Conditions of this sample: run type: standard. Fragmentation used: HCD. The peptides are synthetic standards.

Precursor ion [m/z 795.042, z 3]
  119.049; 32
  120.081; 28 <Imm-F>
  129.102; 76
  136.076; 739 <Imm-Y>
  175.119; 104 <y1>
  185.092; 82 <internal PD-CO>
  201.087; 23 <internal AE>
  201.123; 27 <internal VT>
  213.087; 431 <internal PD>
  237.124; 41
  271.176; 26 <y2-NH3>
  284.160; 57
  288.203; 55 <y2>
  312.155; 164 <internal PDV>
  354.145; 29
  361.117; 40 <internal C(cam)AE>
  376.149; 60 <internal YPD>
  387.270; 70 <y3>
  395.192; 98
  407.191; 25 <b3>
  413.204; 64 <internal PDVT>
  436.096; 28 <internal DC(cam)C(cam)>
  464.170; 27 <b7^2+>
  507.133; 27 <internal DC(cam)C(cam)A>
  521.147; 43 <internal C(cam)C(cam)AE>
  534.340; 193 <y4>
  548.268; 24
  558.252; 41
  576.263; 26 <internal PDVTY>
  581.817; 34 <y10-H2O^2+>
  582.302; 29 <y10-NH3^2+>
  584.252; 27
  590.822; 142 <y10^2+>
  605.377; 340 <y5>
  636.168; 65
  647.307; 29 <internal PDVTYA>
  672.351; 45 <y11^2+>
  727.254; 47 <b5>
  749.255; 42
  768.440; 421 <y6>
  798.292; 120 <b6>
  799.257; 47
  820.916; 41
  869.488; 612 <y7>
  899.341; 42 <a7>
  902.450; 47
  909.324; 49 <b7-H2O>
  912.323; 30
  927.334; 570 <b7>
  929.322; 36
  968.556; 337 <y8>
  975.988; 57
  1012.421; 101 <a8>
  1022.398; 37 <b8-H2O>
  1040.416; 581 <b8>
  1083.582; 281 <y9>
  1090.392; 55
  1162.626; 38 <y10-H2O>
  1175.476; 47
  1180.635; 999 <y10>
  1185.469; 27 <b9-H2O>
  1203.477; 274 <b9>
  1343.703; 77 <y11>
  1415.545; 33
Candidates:
* KYDC(cam)C(cam)AEIYPDVTYAFVIR, 0.99
Mods: carbamidomethylation on C4 and carbamidomethylation on C5 | Explained intensity: 89% | Residues the ladder does not order: K1-D3